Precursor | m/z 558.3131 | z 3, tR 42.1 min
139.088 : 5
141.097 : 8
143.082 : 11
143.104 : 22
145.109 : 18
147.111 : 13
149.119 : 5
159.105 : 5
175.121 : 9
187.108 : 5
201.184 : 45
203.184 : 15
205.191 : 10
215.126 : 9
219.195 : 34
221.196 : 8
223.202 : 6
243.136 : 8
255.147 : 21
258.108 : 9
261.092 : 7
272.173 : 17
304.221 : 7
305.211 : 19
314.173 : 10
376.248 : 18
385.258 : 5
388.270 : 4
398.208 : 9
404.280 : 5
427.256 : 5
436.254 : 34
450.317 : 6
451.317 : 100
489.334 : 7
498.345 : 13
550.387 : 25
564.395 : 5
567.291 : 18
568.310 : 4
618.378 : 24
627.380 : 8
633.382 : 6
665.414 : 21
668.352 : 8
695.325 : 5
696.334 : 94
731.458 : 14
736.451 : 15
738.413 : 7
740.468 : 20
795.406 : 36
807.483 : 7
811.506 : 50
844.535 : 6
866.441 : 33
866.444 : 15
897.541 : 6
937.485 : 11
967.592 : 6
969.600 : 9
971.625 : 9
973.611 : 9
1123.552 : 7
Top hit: (itraq8)-MMEVAAADVK(itraq8)
Reliability: near certain
Runners-up: nothing close
PTMs: an iTRAQ 8-plex tag on the N-terminus and an iTRAQ 8-plex tag on K10 | Precursor error: +1.5 ppm | Taxon: Homo sapiens | Precursor neutral mass: 1671.917 Da | Order not fixed by the main ion series: none
Marked peaks:
143.08: int AA
258.11: int AAD
261.09: int ME
305.21: tag ion
436.25: b1
451.32: y1
550.39: y2
567.29: b2
665.41: y3
696.33: b3
736.45: y4
795.41: b4
807.48: y5
866.44: b5
937.49: b6
1123.55: b8

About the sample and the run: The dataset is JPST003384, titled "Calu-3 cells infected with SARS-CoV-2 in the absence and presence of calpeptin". In terms of species, the sample is from Homo sapiens. Sample conditions: strain: Calu-3; material: cells. Protein digestion was performed with trypsin. Instrument = TripleTOF 5600.